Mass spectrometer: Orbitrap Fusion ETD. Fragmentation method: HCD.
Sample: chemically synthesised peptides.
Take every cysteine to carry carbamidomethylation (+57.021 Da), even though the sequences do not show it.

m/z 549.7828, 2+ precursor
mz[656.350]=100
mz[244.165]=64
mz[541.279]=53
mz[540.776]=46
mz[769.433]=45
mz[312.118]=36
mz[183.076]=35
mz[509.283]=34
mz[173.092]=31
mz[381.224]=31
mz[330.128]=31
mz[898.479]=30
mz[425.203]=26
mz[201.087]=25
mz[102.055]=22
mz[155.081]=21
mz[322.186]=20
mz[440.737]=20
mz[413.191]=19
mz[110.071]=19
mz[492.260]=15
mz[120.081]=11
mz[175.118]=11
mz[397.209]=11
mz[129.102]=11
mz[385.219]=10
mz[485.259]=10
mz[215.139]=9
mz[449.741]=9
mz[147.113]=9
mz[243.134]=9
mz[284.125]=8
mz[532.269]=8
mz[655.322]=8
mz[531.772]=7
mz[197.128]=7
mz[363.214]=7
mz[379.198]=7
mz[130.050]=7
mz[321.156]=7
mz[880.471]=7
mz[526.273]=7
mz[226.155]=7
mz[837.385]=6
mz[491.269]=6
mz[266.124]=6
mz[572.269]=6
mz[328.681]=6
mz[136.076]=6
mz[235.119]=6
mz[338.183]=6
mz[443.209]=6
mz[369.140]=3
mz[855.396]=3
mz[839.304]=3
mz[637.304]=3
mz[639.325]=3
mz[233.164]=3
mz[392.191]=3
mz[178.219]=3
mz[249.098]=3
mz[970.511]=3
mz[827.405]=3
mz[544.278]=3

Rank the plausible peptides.
1. EAELFQHPK (confidence 99%)

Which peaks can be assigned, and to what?
- 147.113: y1
- 244.165: y2
- 381.224: y3
- 509.283: y4
- 656.350: y5
- 328.681: y5++
- 769.433: y6
- 385.219: y6++
- 898.479: y7
- 449.741: y7++
- 485.259: y8++
- 201.087: b2
- 330.128: b3
- 443.209: b4
- 855.396: b7
- 129.102: y1-H2O
- 226.155: y2-H2O
- 363.214: y3-H2O
- 491.269: y4-H2O
- 492.260: y4-NH3
- 639.325: y5-NH3
- 880.471: y7-H2O
- 440.737: y7-H2O++
- 183.076: b2-H2O
- 312.118: b3-H2O
- 425.203: b4-H2O
- 572.269: b5-H2O
- 837.385: b7-H2O
- 102.055: a1
- 173.092: a2
- 827.405: a7
- 540.776: precursor-H2O++
- 215.139: int. EL-CO
- 235.119: int. HP
- 243.134: int. EL
- 266.124: int. QH
- 413.191: int. FQH
- 526.273: int. LFQH
- 110.071: imm H
- 120.081: imm F
- 541.279: precursor-H2O++ isotope

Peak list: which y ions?
y1, y2, y3, y4, y5, y6, y7 and y8.